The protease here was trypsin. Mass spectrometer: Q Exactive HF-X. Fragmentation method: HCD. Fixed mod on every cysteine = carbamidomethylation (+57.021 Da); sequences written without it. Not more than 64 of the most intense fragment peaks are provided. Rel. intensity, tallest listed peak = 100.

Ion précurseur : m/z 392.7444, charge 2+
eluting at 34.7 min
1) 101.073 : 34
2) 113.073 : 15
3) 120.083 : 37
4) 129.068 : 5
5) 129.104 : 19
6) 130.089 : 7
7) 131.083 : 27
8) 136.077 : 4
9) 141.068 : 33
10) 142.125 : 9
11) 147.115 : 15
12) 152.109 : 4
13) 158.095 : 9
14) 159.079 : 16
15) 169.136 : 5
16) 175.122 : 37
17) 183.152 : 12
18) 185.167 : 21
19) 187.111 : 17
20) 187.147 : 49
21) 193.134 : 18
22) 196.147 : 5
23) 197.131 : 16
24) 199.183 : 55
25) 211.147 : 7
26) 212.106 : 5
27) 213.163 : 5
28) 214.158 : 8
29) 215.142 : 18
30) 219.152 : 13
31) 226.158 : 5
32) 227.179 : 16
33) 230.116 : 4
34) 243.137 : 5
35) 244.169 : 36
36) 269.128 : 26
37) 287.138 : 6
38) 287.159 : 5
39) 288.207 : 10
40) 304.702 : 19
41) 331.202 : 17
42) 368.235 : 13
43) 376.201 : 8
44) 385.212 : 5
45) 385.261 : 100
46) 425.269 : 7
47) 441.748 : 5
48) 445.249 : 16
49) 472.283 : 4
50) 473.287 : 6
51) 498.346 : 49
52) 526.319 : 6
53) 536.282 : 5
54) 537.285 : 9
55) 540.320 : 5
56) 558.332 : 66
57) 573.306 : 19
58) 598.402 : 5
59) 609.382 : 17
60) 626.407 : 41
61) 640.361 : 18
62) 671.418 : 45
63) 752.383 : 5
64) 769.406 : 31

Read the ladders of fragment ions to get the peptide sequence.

Precursor m/z 392.7444, charge 2+, neutral mass 783.474 Da.

Starting from water plus a proton (19.018), the y series reads from the C-terminus:
y1 175.122: +156.104 = R
y2 288.207: +113.085 = L/I
y3 385.261: +97.054 = P
y4 498.346: +113.085 = L/I
y5 626.407: +128.061 = Q
From the end of the y ladder to the whole peptide (MH+): 158.07 = possibly A + S, or G + T (order not shown)

b series, reading in from the N-terminus, initial value a proton (1.007):
b2 159.079: +158.072 = possibly A + S, or G + T (order not shown)
b3 287.138: +128.059 = Q

Putting the steps together: {158.072}QLPLR. This is not a full sequence. L = Leu or Ile.

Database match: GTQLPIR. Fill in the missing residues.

GT accounts for the 158.072 gap (calc. 158.069).
Whole peptide: calculated 783.460 Da, measured 783.474.

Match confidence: confident, 99%
Interpreted peaks: y1 175.122, y2 288.207, y3 385.261, y4 498.346, y5 626.407, b2 159.079, b3 287.138, y1-NH3 158.095, y3-NH3 368.235, y5-NH3 609.382, b2-H2O 141.068, b3-H2O 269.128, a2 131.083, imm(Q) 101.073